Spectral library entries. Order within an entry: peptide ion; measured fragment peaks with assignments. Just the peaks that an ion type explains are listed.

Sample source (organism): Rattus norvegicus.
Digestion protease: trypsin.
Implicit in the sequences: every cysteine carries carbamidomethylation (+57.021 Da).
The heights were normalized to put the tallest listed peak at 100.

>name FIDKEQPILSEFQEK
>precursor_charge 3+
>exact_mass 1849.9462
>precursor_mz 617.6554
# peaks
101.071 <9> <imm. Q>;
102.055 <10> <imm. E>;
120.081 <100> <imm. F>;
129.102 <28> <y1-H2O>;
130.086 <8> <y1-NH3>;
147.112 <9> <y1>;
183.112 <5> <int(LS-H2O)>;
183.149 <26> <int(PI-CO)>;
189.087 <4> <int(SE-CO)>;
201.123 <5> <int(LS)>;
211.143 <5> <int(PI)>;
217.081 <10> <int(SE)>;
226.118 <8> <int(QP)>;
233.164 <56> <a2>;
240.097 <4> <int(EQ-H2O)>;
244.128 <11> <b4-NH3++>;
258.108 <9> <int(EQ)>;
258.144 <8> <y2-H2O>;
261.159 <9> <b2>;
276.134 <15> <int(FQ)>;
276.154 <10> <y2>;
312.155 <6> <int(LSE-H2O)>;
330.165 <4> <int(LSE)>;
355.159 <6> <int(EQP)>;
364.149 <4> <int(SEF)>;
376.186 <4> <b3>;
386.202 <9> <y3-H2O>;
387.186 <10> <y3-NH3>;
404.212 <5> <y3>;
405.175 <6> <int(EFQ)>;
492.208 <3> <int(SEFQ)>;
501.228 <6> <int(DKEQ)>;
551.280 <13> <y4>;
615.313 <6> <b5-H2O>;
633.324 <6> <b5>;
680.323 <7> <y5>;
761.380 <23> <b6>;
767.354 <23> <y6>;
880.439 <23> <y7>;
1090.568 <3> <y9>
//
Confidence: 99%